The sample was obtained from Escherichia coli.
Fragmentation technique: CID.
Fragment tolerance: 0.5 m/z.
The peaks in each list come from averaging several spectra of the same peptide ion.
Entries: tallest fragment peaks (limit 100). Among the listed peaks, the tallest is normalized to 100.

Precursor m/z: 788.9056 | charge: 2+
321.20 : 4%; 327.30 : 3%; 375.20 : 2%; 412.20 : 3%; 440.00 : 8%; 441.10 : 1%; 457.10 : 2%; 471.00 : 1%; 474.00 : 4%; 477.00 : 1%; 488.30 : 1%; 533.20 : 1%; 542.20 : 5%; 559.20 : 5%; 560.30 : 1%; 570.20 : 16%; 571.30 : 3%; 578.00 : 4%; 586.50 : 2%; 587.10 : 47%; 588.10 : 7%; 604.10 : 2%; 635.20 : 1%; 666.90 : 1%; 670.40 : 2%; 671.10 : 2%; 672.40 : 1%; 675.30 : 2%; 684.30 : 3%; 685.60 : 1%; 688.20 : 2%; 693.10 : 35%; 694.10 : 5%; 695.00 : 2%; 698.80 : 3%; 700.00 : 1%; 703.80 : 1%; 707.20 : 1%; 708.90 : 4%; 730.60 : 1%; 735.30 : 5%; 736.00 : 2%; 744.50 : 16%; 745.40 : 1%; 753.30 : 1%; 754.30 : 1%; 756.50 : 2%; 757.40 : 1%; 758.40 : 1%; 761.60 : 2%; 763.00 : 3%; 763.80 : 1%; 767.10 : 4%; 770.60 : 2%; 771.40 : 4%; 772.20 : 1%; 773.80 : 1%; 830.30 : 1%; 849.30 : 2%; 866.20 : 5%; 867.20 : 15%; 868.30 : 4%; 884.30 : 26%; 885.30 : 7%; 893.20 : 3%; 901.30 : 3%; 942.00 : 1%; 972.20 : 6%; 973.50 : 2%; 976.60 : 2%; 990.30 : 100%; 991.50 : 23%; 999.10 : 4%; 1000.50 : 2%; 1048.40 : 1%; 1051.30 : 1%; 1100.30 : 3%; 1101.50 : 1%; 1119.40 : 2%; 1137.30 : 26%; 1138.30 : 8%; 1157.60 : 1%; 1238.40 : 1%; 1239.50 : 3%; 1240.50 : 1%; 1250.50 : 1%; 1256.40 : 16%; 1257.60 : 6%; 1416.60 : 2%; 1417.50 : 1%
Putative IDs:
  VLNIFPSIDTGVC[Carbamidomethyl]AA	secure, 99%
PTMs: carbamidomethylation on C13
Explained intensity: 72%
Cleavages seen: 9 of 14
From protein: Thiol peroxidase (tpx, P0A862)
Residues: 49-63
Taxon: Escherichia coli
Order taken from the database: V1-I4, G11-V12
Explained peaks: a4 at 412.20 | b4 at 440.00 | b4 isotope at 441.10 | a5 at 559.20 | b5-NH3 at 570.20 | b5-NH3 isotope at 571.30 | y6 at 578.00 | b5 at 587.10 | b5 isotope at 588.10 | b6 at 684.30 | y7 at 693.10 | y7 isotope at 694.10 | b7 at 771.40 | b8-H2O at 866.20 | b8-NH3 at 867.20 | b8-NH3 isotope at 868.30 | b8 at 884.30 | b8 isotope at 885.30 | y9 at 893.20 | y10-H2O at 972.20 | y10 at 990.30 | b10 at 1100.30 | b10 isotope at 1101.50 | y11 at 1137.30 | y11 isotope at 1138.30 | b12-NH3 at 1239.50 | b12-NH3 isotope at 1240.50 | b12 at 1256.40 | b12 isotope at 1257.60 | b13 at 1416.60 | b13 isotope at 1417.50